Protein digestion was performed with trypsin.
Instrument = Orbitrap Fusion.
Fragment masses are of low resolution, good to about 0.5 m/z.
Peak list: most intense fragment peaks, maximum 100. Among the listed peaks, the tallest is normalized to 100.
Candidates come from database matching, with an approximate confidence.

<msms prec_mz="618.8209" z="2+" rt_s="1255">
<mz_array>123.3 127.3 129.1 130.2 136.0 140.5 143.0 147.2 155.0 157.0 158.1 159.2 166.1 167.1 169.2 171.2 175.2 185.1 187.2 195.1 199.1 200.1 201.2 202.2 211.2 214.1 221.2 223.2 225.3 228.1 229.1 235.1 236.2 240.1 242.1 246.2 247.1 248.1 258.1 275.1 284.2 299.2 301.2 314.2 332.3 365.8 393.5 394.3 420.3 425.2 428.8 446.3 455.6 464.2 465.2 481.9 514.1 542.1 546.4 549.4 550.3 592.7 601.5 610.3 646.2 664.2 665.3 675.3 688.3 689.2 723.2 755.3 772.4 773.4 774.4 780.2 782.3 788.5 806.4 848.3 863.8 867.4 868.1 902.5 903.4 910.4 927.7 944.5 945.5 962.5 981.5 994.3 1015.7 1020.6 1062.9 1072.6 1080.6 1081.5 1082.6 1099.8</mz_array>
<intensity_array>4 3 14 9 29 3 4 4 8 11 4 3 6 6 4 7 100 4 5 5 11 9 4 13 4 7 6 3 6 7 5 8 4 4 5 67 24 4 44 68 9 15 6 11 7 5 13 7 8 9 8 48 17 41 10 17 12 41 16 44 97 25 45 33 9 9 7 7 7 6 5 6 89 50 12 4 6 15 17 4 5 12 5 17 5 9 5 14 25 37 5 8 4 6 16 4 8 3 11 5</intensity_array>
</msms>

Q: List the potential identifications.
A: HHGAAVDAFRR (99%)

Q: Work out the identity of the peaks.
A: y1 at 175.2, y4 at 549.4, y9 at 962.5, y9++ at 481.9, y10++ at 550.3, b2 at 275.1, b3 at 332.3, b7 at 688.3, y9-H2O at 944.5, y9-NH3 at 945.5, y10-NH3 at 1082.6, b3-H2O at 314.2

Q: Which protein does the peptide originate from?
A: Glutamine-dependent NAD(+) synthetase (nadE, I7GDU2), residues 295 to 305.

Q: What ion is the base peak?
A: Assignment for m/z 175.2: y1, i.e. the last residue (R), charge 1+.

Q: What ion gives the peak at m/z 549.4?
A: Identity of m/z 549.4: y4 - the last 4 residues (AFRR), charge 1+.